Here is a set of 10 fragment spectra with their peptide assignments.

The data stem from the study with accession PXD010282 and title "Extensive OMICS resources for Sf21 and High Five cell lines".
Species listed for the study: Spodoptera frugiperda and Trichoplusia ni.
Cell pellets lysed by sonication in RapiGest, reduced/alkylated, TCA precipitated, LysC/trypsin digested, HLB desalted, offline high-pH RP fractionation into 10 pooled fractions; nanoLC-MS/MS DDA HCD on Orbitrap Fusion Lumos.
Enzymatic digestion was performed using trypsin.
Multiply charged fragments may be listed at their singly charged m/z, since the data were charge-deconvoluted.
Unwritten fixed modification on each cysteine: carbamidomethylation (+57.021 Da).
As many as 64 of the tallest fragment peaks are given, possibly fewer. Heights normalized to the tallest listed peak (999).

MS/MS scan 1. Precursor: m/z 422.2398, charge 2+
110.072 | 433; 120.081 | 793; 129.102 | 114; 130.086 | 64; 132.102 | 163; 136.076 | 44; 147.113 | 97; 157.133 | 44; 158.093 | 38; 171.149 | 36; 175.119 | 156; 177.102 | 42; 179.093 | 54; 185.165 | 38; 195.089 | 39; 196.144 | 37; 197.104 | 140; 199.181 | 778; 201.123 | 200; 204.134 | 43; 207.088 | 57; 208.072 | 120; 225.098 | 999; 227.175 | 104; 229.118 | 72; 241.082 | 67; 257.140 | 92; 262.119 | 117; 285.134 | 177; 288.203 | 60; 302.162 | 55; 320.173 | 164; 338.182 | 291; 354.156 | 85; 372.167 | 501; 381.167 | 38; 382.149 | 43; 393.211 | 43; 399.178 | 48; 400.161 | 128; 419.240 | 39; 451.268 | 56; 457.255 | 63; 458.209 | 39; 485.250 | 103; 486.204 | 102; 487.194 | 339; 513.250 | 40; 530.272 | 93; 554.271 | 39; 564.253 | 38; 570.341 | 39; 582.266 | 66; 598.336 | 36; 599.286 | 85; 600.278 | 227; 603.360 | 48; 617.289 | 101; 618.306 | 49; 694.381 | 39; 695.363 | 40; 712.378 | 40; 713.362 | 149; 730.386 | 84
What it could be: {"LLSHFNL": "95%"}
Mass error: +0.0 ppm
Protein: Exocyst complex component 3 (LOC118281579, A0A9R0DK72)
Species: Spodoptera frugiperda
Marked peaks: {"132.102": "y1", "393.211": "y3", "530.272": "y4", "730.386": "y6", "227.175": "b2", "451.268": "b4", "598.336": "b5", "712.378": "b6", "229.118": "y2-NH3", "513.250": "y4-NH3", "600.278": "y5-NH3", "713.362": "y6-NH3", "199.181": "a2", "570.341": "a5", "320.173": "LSH-H2O internal", "338.182": "LSH internal", "354.156": "SHF-H2O internal", "372.167": "SHF internal", "399.178": "HFN internal", "485.250": "LSHF internal", "110.072": "immonium H", "120.081": "immonium F"}

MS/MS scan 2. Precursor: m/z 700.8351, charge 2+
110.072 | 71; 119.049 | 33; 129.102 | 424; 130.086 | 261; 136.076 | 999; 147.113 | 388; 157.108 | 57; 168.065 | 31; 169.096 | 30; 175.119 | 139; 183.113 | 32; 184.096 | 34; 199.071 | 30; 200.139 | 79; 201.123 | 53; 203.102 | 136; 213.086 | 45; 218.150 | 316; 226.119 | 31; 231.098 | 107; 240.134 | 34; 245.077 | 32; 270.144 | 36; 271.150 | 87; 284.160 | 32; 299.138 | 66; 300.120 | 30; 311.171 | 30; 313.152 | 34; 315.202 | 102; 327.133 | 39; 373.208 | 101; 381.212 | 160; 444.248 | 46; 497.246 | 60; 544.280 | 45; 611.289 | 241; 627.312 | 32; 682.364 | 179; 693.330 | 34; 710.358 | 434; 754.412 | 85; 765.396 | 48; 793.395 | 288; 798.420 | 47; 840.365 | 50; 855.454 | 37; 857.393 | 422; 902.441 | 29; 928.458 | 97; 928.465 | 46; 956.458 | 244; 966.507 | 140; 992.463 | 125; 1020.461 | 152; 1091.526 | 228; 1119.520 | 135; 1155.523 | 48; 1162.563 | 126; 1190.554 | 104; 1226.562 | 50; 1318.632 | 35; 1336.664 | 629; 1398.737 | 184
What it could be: {"RNPENVM(ox)YYAK": "99%"}
Mass error: +0.2 ppm
Marked peaks: {"147.113": "y1", "218.150": "y2", "381.212": "y3", "544.280": "y4", "271.150": "b2", "497.246": "b4", "611.289": "b5", "710.358": "b6", "857.393": "b7", "1020.461": "b8", "129.102": "y1-H2O", "130.086": "y1-NH3", "200.139": "y2-H2O", "201.123": "y2-NH3", "627.312": "y5-CH4SO", "693.330": "b6-NH3", "793.395": "b7-CH4SO", "840.365": "b7-NH3", "956.458": "b8-CH4SO", "1119.520": "b9-CH4SO", "1190.554": "b10-CH4SO", "682.364": "a6", "992.463": "a8", "299.138": "YY-CO internal", "327.133": "YY internal", "136.076": "immonium Y"}

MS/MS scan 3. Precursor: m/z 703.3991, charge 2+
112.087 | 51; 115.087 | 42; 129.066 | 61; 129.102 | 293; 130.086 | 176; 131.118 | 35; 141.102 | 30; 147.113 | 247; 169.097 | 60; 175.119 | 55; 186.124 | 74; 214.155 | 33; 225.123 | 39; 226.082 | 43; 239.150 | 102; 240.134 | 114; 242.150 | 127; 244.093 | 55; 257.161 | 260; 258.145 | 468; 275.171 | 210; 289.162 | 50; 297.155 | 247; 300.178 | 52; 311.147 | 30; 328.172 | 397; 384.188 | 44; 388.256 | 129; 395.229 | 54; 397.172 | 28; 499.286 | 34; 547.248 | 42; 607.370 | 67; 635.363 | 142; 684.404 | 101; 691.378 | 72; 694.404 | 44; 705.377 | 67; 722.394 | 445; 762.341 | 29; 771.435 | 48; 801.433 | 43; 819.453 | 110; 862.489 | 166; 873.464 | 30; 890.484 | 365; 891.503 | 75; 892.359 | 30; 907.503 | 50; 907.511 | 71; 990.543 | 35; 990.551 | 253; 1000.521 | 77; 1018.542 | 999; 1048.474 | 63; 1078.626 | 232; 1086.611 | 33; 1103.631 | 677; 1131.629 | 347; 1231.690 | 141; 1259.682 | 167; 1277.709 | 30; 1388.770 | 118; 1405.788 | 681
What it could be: {"GNRPPLSPAQIQK": "99%"}
Mass error: -0.1 ppm
Marked peaks: {"147.113": "y1", "275.171": "y2", "388.256": "y3", "684.404": "y6", "771.435": "y7", "1078.626": "y10", "328.172": "b3", "635.363": "b6", "722.394": "b7", "819.453": "b8", "890.484": "b9", "1018.542": "b10", "1131.629": "b11", "1259.682": "b12", "129.102": "y1-H2O", "130.086": "y1-NH3", "257.161": "y2-H2O", "258.145": "y2-NH3", "499.286": "y4-NH3", "311.147": "b3-NH3", "801.433": "b8-H2O", "873.464": "b9-NH3", "300.178": "a3", "607.370": "a6", "694.404": "a7", "862.489": "a9", "990.551": "a10", "1103.631": "a11", "1231.690": "a12", "1405.788": "p", "141.102": "PA-CO internal", "169.097": "PA internal", "214.155": "QI-CO internal", "242.150": "QI internal", "297.155": "PAQ internal", "384.188": "SPAQ internal", "395.229": "PPLS internal", "112.087": "immonium R-NH3"}

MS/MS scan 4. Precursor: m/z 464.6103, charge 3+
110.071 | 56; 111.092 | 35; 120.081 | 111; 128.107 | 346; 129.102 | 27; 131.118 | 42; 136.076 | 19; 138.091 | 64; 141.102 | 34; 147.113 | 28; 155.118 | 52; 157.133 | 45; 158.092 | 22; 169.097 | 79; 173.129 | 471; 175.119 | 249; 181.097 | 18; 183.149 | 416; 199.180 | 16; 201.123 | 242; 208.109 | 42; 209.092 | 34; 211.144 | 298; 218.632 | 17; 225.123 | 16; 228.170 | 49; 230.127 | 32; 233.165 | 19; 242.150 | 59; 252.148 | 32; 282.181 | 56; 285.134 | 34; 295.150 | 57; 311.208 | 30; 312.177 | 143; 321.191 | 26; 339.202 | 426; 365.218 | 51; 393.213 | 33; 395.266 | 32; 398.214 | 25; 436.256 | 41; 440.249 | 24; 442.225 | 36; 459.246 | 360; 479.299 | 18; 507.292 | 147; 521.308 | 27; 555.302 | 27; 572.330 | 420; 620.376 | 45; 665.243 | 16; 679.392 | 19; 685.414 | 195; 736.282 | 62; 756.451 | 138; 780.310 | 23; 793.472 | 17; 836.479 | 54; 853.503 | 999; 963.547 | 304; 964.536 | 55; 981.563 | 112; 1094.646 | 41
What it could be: {"VTPLQPAILFHR": "99%"}
Mass error: +0.4 ppm
Protein: Prostaglandin reductase 1 (LOC118264098, A0A9R0CX55)
Species: Spodoptera frugiperda
Marked peaks: {"175.119": "y1", "312.177": "y2", "459.246": "y3", "230.127": "y3 2+", "572.330": "y4", "685.414": "y5", "756.451": "y6", "853.503": "y7", "981.563": "y8", "1094.646": "y9", "201.123": "b2", "158.092": "y1-NH3", "295.150": "y2-NH3", "555.302": "y4-NH3", "836.479": "y7-NH3", "964.536": "y8-NH3", "521.308": "b5-H2O", "173.129": "a2", "141.102": "PA-CO internal", "169.097": "PA internal", "183.149": "PL-CO internal", "211.144": "PL internal", "242.150": "LQ internal", "282.181": "PAI internal", "285.134": "FH internal", "339.202": "PLQ internal", "395.266": "PAIL internal", "436.256": "PLQP internal", "440.249": "TPLQ internal", "507.292": "PLQPA internal", "620.376": "PLQPAI internal", "679.392": "PAILFH internal", "110.071": "immonium H", "120.081": "immonium F"}

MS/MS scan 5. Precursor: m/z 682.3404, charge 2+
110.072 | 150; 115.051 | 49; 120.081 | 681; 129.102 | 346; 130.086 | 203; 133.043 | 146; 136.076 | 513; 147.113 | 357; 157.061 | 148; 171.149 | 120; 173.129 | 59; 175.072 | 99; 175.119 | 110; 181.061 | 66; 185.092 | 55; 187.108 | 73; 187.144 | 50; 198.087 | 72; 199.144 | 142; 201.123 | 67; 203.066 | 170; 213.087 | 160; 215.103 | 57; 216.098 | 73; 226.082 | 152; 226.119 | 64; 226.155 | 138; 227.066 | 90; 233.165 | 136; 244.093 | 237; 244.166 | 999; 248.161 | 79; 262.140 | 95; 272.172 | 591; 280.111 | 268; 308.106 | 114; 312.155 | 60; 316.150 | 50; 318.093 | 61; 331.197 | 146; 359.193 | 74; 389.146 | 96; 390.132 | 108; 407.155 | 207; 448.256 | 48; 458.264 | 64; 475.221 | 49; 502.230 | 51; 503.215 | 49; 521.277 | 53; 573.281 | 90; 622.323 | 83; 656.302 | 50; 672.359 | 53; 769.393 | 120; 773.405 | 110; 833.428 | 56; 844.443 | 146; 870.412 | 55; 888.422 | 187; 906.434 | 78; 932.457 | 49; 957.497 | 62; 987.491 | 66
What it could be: {"QDYLATVDVDPK": "99%"}
Mass error: -0.3 ppm
Marked peaks: {"147.113": "y1", "244.166": "y2", "359.193": "y3", "458.264": "y4", "672.359": "y6", "773.405": "y7", "844.443": "y8", "244.093": "b2", "407.155": "b3", "129.102": "y1-H2O", "130.086": "y1-NH3", "226.155": "y2-H2O", "226.082": "b2-H2O", "227.066": "b2-NH3", "389.146": "b3-H2O", "390.132": "b3-NH3", "502.230": "b4-H2O", "503.215": "b4-NH3", "216.098": "a2", "173.129": "TV-CO internal", "185.092": "DP-CO internal", "187.108": "VD-CO internal", "201.123": "TV internal", "213.087": "DP internal", "215.103": "VD internal", "312.155": "VDP internal", "316.150": "TVD internal", "136.076": "immonium Y"}

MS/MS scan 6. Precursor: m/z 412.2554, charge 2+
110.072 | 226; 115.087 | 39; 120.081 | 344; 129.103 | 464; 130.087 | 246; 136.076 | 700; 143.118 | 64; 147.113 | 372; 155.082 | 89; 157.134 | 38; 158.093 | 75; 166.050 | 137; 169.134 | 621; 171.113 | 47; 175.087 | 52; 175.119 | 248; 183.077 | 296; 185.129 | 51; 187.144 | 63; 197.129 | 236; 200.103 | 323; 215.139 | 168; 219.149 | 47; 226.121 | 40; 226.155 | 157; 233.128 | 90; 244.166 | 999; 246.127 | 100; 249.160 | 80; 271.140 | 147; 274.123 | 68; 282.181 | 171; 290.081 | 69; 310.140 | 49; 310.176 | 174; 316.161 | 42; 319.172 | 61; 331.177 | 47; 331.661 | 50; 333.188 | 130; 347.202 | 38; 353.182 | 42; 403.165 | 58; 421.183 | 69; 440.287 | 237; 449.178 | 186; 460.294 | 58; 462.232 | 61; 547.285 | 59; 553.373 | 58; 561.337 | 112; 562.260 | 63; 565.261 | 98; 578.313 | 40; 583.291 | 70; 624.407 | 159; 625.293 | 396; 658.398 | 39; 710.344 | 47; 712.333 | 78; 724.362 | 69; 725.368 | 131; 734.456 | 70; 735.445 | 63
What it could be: {"AQALPVPK": "95%"}
Mass error: -0.1 ppm
Marked peaks: {"147.113": "y1", "244.166": "y2", "440.287": "y4", "553.373": "y5", "624.407": "y6", "200.103": "b2", "271.140": "b3", "129.103": "y1-H2O", "130.087": "y1-NH3", "226.155": "y2-H2O", "735.445": "y7-NH3", "183.077": "b2-NH3", "282.181": "ALP internal"}

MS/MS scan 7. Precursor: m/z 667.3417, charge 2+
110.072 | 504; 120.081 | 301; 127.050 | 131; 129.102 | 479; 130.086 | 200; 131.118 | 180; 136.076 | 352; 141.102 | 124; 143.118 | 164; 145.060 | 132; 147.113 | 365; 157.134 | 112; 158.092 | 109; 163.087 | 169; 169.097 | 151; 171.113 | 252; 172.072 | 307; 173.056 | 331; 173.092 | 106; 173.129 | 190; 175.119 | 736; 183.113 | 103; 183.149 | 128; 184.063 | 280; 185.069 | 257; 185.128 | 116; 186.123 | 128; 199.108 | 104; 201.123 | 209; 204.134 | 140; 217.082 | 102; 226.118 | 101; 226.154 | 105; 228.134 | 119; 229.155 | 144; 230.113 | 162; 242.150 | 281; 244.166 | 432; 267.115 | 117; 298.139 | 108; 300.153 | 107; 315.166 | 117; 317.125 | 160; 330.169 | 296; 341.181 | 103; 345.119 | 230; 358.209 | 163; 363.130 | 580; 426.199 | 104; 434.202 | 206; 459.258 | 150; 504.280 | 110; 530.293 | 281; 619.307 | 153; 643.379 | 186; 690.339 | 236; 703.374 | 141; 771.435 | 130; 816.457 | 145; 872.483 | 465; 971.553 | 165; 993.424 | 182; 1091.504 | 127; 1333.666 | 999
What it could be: {"LADM(ox)ALQLESAR": "90%"}
Mass error: -1.4 ppm
Protein: Short-chain specific acyl-CoA dehydrogenase, mitochondrial (LOC118274443, A0A2H1V0Y7)
Species: Spodoptera frugiperda
Marked peaks: {"175.119": "y1", "703.374": "y6", "816.457": "y7", "185.128": "b2", "300.153": "b3", "158.092": "y1-NH3", "157.134": "a2"}

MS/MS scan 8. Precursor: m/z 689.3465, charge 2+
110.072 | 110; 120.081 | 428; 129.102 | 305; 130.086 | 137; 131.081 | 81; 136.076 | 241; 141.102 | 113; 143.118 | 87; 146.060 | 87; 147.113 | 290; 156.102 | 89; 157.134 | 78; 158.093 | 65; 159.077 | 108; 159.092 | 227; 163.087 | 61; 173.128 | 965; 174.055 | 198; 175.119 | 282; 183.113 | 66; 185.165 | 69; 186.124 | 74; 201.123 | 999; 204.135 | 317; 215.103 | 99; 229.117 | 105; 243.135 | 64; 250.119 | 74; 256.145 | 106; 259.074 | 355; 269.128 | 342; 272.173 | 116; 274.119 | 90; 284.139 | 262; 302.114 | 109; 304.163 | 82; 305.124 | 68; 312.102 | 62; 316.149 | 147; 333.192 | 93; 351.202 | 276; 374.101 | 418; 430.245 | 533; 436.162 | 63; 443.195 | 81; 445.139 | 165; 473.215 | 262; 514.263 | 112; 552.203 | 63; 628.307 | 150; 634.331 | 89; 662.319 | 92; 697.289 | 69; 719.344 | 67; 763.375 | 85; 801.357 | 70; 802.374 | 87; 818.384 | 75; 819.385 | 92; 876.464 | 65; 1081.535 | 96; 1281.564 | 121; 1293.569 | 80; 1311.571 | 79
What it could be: {"SIDWLEGFPWK": "99%"}
Mass error: +1.4 ppm
Protein: Heat shock protein (SFRICE036162.2, A0A2H1WQE6)
Species: Spodoptera frugiperda
Marked peaks: {"147.113": "y1", "333.192": "y2", "430.245": "y3", "634.331": "y5", "763.375": "y6", "876.464": "y7", "201.123": "b2", "316.149": "b3", "129.102": "y1-H2O", "130.086": "y1-NH3", "183.113": "b2-H2O", "173.128": "a2", "120.081": "immonium F", "159.092": "immonium W"}

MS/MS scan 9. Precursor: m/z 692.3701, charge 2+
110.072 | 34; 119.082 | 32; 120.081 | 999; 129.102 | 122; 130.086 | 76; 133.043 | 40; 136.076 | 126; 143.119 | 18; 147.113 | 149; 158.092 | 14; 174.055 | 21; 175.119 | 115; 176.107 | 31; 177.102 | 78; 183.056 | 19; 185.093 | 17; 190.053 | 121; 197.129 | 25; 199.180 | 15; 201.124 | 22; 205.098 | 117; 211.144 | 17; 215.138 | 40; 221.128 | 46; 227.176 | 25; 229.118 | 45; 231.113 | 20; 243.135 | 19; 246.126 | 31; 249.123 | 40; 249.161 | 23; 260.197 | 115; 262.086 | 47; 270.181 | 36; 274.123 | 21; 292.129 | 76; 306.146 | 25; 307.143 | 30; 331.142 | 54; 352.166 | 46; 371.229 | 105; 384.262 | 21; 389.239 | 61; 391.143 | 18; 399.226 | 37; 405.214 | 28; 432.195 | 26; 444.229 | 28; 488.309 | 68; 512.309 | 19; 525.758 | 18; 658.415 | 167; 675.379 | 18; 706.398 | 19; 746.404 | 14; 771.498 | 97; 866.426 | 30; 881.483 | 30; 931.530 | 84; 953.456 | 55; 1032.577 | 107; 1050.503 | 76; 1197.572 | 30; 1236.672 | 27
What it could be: {"FGFTCLGLVELK": "99%"}
Mass error: -0.8 ppm
Marked peaks: {"147.113": "y1", "260.197": "y2", "389.239": "y3", "488.309": "y4", "658.415": "y6", "771.498": "y7", "931.530": "y8", "1032.577": "y9", "1236.672": "y11", "205.098": "b2", "352.166": "b3", "129.102": "y1-H2O", "130.086": "y1-NH3", "371.229": "y3-H2O", "177.102": "a2", "201.124": "VE-CO internal", "215.138": "EL-CO internal", "221.128": "FT-CO internal", "229.118": "VE internal", "231.113": "FT-H2O internal", "243.135": "EL internal", "246.126": "CL-CO internal", "249.123": "FT internal", "262.086": "TC internal", "270.181": "GLV internal", "274.123": "CL internal", "306.146": "GFT internal", "331.142": "CLG internal", "399.226": "GLVE internal", "432.195": "TCLG internal", "444.229": "CLGL internal", "120.081": "immonium F", "133.043": "immonium C(cam)"}

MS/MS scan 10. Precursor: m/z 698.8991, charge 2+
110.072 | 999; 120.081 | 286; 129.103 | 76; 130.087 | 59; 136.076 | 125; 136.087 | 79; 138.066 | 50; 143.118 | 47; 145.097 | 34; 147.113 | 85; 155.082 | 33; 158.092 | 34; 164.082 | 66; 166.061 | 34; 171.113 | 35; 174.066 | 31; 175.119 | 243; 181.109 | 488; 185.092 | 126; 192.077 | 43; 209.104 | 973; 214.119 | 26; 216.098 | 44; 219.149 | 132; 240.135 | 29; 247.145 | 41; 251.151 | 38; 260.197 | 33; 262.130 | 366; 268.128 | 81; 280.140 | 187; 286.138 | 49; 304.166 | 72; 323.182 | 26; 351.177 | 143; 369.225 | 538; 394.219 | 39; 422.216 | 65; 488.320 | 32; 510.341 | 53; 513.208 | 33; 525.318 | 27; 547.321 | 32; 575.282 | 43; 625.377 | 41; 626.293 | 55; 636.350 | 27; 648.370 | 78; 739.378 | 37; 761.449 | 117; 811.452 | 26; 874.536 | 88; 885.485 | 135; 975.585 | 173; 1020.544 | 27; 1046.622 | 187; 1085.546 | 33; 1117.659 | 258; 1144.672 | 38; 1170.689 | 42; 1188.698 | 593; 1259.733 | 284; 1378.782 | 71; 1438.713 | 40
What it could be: {"HAAAATLLTTLASR": "99%"}
Mass error: +0.2 ppm
Protein: Nuclear pore complex protein Nup160 homolog (LOC118281740, A0A9R0DLG1)
Species: Spodoptera frugiperda
Marked peaks: {"175.119": "y1", "547.321": "y5", "648.370": "y6", "761.449": "y7", "874.536": "y8", "975.585": "y9", "1046.622": "y10", "1117.659": "y11", "1188.698": "y12", "1259.733": "y13", "209.104": "b2", "280.140": "b3", "351.177": "b4", "422.216": "b5", "636.350": "b7", "158.092": "y1-NH3", "1170.689": "y12-H2O", "262.130": "b3-H2O", "181.109": "a2", "323.182": "a4", "394.219": "a5", "214.119": "AAA internal", "110.072": "immonium H"}